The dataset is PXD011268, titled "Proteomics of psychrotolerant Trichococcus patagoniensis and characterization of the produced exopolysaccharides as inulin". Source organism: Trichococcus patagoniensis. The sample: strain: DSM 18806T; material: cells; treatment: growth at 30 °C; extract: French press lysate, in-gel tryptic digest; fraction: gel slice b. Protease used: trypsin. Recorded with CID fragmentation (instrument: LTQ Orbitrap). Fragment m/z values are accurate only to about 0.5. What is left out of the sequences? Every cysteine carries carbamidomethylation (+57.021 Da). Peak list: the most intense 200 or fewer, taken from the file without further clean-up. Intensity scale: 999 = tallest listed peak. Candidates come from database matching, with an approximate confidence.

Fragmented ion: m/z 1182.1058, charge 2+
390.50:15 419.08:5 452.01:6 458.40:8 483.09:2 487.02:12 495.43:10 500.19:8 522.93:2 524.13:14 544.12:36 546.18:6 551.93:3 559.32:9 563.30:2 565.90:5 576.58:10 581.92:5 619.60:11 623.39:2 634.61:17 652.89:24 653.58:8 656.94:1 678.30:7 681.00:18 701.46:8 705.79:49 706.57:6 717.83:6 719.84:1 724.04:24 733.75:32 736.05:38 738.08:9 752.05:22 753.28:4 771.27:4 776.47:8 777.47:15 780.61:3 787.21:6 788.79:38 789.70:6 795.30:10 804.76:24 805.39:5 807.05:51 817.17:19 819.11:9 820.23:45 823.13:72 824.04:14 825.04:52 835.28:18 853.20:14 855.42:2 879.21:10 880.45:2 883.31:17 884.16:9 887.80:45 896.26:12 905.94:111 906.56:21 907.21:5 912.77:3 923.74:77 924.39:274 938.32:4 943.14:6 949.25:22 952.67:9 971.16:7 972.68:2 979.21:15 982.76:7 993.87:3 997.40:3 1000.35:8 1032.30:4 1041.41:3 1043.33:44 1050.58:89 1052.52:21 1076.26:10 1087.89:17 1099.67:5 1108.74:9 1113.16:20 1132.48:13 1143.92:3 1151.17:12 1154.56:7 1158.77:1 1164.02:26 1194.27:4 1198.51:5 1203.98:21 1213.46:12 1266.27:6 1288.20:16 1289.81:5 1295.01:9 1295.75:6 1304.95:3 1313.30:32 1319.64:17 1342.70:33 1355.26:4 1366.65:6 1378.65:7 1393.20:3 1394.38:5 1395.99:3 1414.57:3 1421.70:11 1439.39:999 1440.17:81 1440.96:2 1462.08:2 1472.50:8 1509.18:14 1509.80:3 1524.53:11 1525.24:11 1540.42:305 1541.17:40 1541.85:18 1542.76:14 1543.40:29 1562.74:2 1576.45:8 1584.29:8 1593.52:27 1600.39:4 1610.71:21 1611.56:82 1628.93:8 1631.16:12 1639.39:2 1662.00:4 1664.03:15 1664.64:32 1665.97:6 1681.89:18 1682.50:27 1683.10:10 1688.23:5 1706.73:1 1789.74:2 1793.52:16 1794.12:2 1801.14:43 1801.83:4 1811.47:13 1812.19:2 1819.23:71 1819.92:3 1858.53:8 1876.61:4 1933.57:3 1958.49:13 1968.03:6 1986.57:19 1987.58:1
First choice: AVSFFEAATPEYTEYIGQVIK
Confidence in the match: almost certain
Mods: none; Intensity explained: 54%; Bonds covered: 10 of 20; Order not shown by the fragments: A1-F5, E11-Y12, Y15-I16, G17-K21
What each peak is: 544.12: y5; 724.04: a7; 752.05: b7; 820.23: y7; 823.13: b8; 824.04: b8 isotope; 906.56: y16 2+; 924.39: b9; 949.25: y8; 1050.58: y9; 1313.30: b12; 1342.70: y11; 1439.39: y12; 1540.42: y13; 1543.40: b14; 1593.52: y14-H2O; 1611.56: y14; 1664.64: y15-H2O; 1682.50: y15